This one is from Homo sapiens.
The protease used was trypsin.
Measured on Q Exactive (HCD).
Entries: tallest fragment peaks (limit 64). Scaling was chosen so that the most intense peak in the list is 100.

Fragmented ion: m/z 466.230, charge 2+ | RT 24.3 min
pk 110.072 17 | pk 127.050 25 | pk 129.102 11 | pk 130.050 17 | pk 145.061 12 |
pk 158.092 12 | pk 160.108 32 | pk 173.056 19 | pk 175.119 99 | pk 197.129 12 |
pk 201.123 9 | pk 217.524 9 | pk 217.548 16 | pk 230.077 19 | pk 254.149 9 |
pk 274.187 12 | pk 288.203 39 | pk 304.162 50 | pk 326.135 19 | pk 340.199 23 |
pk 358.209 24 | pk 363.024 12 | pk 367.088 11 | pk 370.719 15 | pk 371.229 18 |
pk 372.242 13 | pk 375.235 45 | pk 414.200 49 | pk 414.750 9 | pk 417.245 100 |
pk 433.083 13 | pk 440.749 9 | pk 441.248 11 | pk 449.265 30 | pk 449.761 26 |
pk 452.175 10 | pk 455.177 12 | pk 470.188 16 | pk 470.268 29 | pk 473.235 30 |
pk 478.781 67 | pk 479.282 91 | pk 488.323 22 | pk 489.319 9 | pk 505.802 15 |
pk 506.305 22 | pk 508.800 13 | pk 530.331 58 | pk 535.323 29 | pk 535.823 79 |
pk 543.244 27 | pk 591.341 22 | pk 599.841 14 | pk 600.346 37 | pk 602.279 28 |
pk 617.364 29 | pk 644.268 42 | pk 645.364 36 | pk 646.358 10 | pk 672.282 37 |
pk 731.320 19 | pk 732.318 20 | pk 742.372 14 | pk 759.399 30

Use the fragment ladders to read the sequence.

Taking the precursor at m/z 466.230 with its charge of 2+, we get a neutral mass of 930.445 Da.

y series | from C-terminus | start H2O + H+ (19.018):
y1 175.119: +156.101 = R
y2 304.162: +129.043 = E
y3 417.245: +113.083 = L/I
y4 530.331: +113.086 = L/I
y5 645.364: +115.033 = D
y6 759.399: +114.035 = N
From the final y ion to the full peptide (MH+): 172.05 = a gap, perhaps D + G

Combined: {172.05}NDLLER. These steps give only the mass of each gap. L stands for leucine or isoleucine, which have the same mass.

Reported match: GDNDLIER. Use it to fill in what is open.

172.05 = GD (calculated 172.048)
Total: 930.441 Da calculated, 930.445 Da from the precursor.

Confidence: firm, 99%
Peak assignments: 145.061 [a2], 158.092 [y1-NH3], 173.056 [b2], 175.119 [y1], 304.162 [y2], 417.245 [y3], 530.331 [y4], 645.364 [y5], 742.372 [y6-NH3], 759.399 [y6]